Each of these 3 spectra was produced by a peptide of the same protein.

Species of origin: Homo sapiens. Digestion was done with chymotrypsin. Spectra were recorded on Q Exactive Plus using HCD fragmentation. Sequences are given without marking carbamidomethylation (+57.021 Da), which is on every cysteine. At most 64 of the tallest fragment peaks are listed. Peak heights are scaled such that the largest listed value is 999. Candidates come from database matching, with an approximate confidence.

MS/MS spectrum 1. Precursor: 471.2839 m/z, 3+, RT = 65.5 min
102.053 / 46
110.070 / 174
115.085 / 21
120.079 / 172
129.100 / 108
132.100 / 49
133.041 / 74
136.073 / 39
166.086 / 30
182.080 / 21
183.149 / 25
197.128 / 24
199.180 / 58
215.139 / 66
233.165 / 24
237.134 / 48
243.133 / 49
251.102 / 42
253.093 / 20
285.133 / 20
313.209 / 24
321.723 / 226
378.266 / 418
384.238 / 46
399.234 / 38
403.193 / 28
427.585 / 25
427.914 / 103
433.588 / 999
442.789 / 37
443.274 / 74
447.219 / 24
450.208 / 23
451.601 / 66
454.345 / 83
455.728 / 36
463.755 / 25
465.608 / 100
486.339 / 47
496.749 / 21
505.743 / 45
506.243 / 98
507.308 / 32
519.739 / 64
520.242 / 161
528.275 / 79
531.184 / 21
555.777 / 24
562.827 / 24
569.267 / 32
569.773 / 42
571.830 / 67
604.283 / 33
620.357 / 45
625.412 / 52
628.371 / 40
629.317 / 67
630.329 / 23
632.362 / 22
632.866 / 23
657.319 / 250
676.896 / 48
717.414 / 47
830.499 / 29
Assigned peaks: 132.100: y1 +L, 486.339: y4 +VVR, 321.723: y5++ +R, 378.266: y6++ +I, 442.789: y7++ +E, 507.308: y8++ +E, 571.830: y9++ +E, 628.371: y10++ +I, 399.234: b3 +RIE, 528.275: b4 +E, 657.319: b5 +E, 463.755: b7++ +IR, 562.827: b9++ +VV, 625.412: y5-NH3, 313.209: y5-NH3++, 632.362: b10-NH3++, 465.608: precursor-NH3+++, 102.053: imm. E, 632.866: b10-NH3++ iso1
Best match: RIEEEIRVVRL - secure

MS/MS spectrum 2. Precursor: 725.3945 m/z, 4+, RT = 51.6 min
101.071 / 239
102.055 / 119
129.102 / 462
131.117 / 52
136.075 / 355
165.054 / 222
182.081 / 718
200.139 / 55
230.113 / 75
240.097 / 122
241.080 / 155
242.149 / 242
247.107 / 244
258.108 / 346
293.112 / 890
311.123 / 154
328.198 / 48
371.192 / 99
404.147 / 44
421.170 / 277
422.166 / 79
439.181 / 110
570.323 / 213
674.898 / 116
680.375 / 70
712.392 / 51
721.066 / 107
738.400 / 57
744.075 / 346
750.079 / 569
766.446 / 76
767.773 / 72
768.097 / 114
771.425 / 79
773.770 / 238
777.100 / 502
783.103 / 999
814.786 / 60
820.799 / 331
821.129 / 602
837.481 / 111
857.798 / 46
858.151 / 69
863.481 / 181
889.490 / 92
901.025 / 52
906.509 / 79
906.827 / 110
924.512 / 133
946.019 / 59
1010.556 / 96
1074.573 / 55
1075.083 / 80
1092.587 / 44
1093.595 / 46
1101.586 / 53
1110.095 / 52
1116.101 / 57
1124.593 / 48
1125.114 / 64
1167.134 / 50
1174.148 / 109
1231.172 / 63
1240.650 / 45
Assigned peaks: 182.081: y1 +Y, 311.123: y2 +E, 439.181: y3 +Q, 857.798: y24+++, 200.139: b2 +KA, 328.198: b3 +Q, 570.323: b5 +LE, 766.446: b7 +PV, 837.481: b8 +A, 924.512: b9 +S, 674.898: b13++, 721.066: b21+++, 750.079: b22+++ +S, 1174.148: b23++ +V, 783.103: b23+++, 820.799: b24+++ +I, 863.481: b25+++ +Q, 293.112: y2-H2O, 421.170: y3-H2O, 1116.101: b22-NH3++, 230.113: int. QE-CO, 240.097: int. QE-H2O, 242.149: int. QL, 258.108: int. QE, 371.192: int. QLE, 101.071: imm. Q, 102.055: imm. E, 136.075: imm. Y, 821.129: b24+++ iso1
Best match: KAQLEPVASPAKKPKVQSGSESVIQEY - secure

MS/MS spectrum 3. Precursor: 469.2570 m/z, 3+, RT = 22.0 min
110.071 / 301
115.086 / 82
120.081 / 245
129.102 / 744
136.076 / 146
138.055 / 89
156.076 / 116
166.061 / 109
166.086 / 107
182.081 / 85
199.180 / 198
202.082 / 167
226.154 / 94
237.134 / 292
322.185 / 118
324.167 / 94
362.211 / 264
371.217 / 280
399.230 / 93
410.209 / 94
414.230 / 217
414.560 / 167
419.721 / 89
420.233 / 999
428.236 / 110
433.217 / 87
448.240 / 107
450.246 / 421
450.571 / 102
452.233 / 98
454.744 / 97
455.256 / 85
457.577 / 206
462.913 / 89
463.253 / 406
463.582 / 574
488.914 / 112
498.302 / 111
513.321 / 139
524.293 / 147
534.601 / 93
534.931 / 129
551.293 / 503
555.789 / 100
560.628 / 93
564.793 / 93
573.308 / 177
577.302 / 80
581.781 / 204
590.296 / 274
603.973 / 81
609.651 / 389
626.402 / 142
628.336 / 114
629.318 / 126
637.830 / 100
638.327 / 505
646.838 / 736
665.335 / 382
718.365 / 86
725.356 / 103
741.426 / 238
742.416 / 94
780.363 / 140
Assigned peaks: 166.086: y1 +F, 322.185: y2 +R, 450.246: y3 +Q, 551.293: y4 +T, 665.335: y5 +N, 780.363: y6 +D, 590.296: y9++ +RDK, 646.838: y10++ +L, 498.302: b4, 626.402: b5 +K, 741.426: b6 +D, 371.217: b6++, 428.236: b7++ +N, 433.217: y3-NH3, 324.167: y5-H2O++, 581.781: y9-NH3++, 637.830: y10-H2O++, 638.327: y10-NH3++, 362.211: b6-H2O++, 419.721: b7-NH3++, 199.180: a2, 463.253: precursor-H2O+++, 463.582: precursor-NH3+++, 120.081: imm. F
Best match: ILRDKDNTQRF - secure

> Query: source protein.
Plectin (PLEC, Q15149).